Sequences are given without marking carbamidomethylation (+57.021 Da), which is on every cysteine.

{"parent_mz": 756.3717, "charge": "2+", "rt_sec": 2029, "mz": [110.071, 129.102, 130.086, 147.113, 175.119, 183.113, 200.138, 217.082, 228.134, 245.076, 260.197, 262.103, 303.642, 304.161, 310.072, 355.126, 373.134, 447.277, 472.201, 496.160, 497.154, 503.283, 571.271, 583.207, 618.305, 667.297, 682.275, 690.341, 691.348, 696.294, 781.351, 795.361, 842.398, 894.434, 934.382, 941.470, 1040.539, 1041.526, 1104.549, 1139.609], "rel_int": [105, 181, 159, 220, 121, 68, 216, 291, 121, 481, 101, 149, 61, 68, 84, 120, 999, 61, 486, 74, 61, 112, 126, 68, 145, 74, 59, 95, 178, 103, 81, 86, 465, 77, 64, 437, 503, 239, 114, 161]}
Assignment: DEQVVVSHDENLK
Confidence: 99%
Other contenders: none close
Formula: C63H102N18O25 | Monoisotopic mass: 1510.7264 Da | Precursor mass error: +1.7 ppm | Share of listed intensity explained: 76% | Backbone bonds with an ion: 9 of 12 | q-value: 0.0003 | Protein match: Lysophospholipase D GDPD1 (GDPD1, Q8N9F7) | Neutral mass: 1510.729 Da
What each peak is: 110.071 [H immonium] | 129.102 [y1-H2O] | 130.086 [y1-NH3] | 147.113 [y1] | 200.138 [internal QV-CO] | 217.082 [a2] | 228.134 [internal QV] | 245.076 [b2] | 260.197 [y2] | 355.126 [b3-H2O] | 373.134 [b3] | 472.201 [b4] | 503.283 [y4] | 571.271 [b5] | 618.305 [y5] | 690.341 [y12-NH3++] | 842.398 [y7] | 894.434 [b8] | 941.470 [y8] | 1040.539 [y9] | 1139.609 [y10]

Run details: The study's record names Caenorhabditis elegans and Homo sapiens. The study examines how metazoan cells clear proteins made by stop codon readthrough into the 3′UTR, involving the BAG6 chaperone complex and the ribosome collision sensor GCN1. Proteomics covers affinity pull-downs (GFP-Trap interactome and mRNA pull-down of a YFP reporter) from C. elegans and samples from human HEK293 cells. Enzyme used for proteolysis: trypsin. Spectra were acquired by HCD fragmentation; the instrument was Q Exactive HF.